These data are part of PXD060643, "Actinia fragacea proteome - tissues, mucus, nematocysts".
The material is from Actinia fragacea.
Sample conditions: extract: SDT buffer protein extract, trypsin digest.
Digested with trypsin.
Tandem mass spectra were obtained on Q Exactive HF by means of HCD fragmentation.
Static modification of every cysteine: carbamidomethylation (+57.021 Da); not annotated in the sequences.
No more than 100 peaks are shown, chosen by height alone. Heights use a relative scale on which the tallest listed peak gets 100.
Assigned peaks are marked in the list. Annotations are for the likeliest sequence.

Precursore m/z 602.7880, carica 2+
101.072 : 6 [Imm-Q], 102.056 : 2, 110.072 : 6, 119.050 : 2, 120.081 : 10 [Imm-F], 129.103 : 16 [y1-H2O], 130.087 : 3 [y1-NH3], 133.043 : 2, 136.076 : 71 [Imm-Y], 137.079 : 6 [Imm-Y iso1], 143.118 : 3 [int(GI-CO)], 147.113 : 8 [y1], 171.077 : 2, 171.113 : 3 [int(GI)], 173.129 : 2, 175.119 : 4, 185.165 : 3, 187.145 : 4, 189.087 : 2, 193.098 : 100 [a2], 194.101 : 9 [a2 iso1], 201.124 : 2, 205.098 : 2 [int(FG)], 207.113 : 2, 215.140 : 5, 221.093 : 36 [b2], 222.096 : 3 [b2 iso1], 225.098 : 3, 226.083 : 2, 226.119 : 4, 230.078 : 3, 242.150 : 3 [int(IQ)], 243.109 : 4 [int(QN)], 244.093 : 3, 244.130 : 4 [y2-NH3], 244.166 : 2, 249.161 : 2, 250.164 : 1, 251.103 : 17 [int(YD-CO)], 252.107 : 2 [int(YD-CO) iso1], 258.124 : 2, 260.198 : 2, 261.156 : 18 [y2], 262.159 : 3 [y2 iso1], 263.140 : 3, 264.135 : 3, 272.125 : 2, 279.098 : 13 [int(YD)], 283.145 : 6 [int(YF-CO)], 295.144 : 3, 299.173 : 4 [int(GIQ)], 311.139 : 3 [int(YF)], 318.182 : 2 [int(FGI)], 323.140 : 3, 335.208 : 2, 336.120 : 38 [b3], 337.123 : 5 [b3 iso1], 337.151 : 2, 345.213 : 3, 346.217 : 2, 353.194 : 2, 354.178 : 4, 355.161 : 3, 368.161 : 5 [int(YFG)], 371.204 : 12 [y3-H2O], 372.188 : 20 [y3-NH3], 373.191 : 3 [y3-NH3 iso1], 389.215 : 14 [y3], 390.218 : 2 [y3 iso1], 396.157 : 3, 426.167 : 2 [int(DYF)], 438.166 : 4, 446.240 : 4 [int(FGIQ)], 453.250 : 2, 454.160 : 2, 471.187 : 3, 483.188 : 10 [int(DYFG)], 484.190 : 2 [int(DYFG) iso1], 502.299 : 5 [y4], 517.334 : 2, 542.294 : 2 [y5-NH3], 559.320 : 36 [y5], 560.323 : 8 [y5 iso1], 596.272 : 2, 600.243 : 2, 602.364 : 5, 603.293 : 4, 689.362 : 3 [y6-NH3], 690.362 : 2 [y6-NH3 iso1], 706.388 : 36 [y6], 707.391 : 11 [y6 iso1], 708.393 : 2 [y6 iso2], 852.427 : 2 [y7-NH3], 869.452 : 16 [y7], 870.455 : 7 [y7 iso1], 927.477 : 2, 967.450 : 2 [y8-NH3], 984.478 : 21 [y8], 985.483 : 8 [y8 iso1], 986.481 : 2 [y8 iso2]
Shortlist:
1. GYDYFGIQNK | 0.99
Elemental formula: C56H77N13O17
Calculated monoisotopic mass: 1203.5560 Da
Share of listed intensity explained: 84%
Bonds covered: 8 of 9
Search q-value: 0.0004
Measured neutral mass: 1203.561 Da